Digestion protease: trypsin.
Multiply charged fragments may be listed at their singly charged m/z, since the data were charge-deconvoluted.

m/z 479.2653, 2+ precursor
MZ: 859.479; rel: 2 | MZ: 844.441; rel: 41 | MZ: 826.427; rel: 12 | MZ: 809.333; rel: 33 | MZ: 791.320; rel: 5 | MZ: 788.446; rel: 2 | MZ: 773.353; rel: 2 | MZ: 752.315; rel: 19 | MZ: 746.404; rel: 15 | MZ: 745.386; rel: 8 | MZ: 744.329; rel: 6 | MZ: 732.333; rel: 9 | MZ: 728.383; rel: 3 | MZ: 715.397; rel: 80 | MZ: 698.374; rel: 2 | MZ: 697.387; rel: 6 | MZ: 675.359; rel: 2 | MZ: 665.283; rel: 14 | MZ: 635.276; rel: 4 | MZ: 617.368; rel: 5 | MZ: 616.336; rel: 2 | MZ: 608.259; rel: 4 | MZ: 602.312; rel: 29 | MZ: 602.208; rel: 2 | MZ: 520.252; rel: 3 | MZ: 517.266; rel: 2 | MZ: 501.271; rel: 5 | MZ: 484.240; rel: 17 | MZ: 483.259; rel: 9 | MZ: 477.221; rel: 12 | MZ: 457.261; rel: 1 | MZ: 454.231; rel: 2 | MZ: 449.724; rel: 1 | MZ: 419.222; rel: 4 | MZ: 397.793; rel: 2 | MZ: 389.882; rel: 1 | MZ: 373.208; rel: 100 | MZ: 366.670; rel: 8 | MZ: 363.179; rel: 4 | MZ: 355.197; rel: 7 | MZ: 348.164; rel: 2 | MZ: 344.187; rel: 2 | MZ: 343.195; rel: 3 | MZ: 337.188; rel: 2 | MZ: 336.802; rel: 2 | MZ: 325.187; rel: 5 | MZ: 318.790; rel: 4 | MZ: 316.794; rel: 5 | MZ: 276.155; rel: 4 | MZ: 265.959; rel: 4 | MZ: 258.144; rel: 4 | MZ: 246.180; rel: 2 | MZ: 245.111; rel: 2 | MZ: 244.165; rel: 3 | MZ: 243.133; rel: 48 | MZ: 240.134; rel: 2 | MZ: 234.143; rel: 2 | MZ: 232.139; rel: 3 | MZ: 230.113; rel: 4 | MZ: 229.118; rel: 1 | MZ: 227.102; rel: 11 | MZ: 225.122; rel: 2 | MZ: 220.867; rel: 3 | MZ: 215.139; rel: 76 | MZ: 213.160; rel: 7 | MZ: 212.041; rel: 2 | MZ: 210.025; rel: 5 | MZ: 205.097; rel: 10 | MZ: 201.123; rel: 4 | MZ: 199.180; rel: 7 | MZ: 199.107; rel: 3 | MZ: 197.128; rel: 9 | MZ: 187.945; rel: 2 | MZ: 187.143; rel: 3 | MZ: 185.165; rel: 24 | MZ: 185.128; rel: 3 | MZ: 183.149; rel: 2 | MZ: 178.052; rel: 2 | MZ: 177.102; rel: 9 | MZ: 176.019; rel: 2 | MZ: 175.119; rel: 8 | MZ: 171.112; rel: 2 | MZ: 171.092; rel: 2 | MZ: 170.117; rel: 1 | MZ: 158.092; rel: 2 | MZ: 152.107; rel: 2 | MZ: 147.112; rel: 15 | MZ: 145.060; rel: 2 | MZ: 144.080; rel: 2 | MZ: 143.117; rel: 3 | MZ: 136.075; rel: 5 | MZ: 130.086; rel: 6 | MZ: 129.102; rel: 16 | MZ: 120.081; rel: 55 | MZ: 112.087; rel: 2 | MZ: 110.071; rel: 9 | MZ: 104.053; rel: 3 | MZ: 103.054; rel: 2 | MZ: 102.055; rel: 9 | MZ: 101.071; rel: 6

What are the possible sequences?
LELTQPEK (confidence 99%)

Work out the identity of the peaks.
y3 (373.208); y6 (715.397); a2 (215.139); b2 (243.133); y7 (844.441); y5 (602.312); y4-NH3 (484.240); y1-H2O (129.102); y1 (147.112); y7-H2O (826.427); internal PE (227.102); E immonium (102.055); y4-H2O (483.259); y3-H2O (355.197); Q immonium (101.071); y1-NH3 (130.086); y6-H2O (697.387); internal LTQ-H2O (325.187); y2 (276.155); internal TQ (230.113); y2-H2O (258.144); internal LTQ (343.195); internal PE-CO (199.107); y6-NH3 (698.374); b2-H2O (225.122); b4 (457.261)